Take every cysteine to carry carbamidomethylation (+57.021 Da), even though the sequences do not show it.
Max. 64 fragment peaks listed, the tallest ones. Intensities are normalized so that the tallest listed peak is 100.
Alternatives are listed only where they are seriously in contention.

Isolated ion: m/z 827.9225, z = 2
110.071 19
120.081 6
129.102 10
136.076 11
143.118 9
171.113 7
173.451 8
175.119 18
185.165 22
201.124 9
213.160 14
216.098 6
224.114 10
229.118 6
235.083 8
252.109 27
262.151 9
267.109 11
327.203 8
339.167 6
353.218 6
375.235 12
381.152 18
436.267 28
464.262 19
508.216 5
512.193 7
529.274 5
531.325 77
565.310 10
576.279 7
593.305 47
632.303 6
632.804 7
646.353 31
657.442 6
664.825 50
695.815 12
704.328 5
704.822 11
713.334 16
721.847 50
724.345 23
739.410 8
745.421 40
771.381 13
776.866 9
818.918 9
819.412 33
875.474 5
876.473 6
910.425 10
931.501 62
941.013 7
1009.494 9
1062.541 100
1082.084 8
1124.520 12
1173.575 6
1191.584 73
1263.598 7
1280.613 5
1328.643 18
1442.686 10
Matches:
1. LVNHEMWVDGVLSR - 0.99
Calculated mass: 1653.8297 Da; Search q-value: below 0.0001; Source protein: inorganic diphosphatase (ppa1, A0AA86ALF2); Protein positions: 280-293; Organism: Sulfurospirillum multivorans; Precursor neutral mass: 1653.830 Da
Labelled peaks:
immonium H 110.071
y1 175.119
a2 185.165
LS internal 201.124
b2 213.160
NH-CO internal 224.114
NH internal 252.109
y2 262.151
HE internal 267.109
b3 327.203
y3 375.235
NHE internal 381.152
a4 436.267
b4 464.262
NHEM internal 512.193
y5 531.325
a5 565.310
b5-NH3 576.279
b5 593.305
y6 646.353
y11^2+ 664.825
y12-NH3^2+ 713.334
y12^2+ 721.847
b6 724.345
y7 745.421
y13^2+ 771.381
prec-H2O^2+ 818.918
prec-NH3^2+ 819.412
b7 910.425
y8 931.501
b8 1009.494
y9 1062.541
b9 1124.520
y10-H2O 1173.575
y10 1191.584
b11 1280.613
y11 1328.643
y12 1442.686

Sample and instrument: Organisms in this study: Sulfurospirillum multivorans and Sulfurospirillum cavolei NBRC 109482. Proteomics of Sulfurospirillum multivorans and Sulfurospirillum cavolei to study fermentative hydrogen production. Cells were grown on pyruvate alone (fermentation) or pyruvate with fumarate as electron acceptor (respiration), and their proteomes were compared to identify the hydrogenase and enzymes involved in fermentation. Sample conditions: material: cells; extract: crude extract, short SDS gel cleanup. Digestion protease: trypsin. Instrument: Orbitrap Fusion; fragmentation: HCD.